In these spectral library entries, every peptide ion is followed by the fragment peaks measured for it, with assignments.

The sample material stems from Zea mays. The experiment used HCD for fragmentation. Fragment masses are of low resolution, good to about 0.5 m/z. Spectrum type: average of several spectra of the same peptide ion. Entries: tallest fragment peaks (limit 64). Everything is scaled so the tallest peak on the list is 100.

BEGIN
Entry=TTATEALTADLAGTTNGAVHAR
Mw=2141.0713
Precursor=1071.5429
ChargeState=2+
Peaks
136.10   13
175.12   10 a2 or y1
202.09   10
204.11   10
246.13   12 y2 or a3
256.16   10 b3-18
303.19   9
313.18   10
314.20   9
330.16   21
345.16   11
362.28   22
383.27   16 y3
385.16   12
486.32   13 b5-18
518.35   20
539.29   11
557.39   21 b6-18
569.36   9
574.41   10
575.32   10 b6
587.41   10
629.40   10
631.55   18
647.36   25
702.49   11
724.44   10 y7
760.50   17
789.28   9
825.50   12 y8
870.54   10
871.58   12
888.53   19
889.54   12
926.47   10 y9
927.47   9
955.52   12
983.59   43 y10
984.64   15 y10 isotope
987.56   25
988.55   12
1006.60   10
1054.63   47 y11
1055.69   9 y11 isotope
1158.65   100
1159.63   60
1160.68   22
1167.76   33 y12
1168.72   15 y12 isotope
1187.68   14
1257.77   18
1282.69   38 y13
1283.76   10 y13 isotope
1288.72   11
1328.80   10
1353.74   34 y14
1354.79   13 y14 isotope
1389.85   15
1415.81   11
1454.79   45 y15
1455.82   20 y15 isotope
1518.90   10
1567.92   17 y16
1638.83   16 y17
END
Probability correct: 98%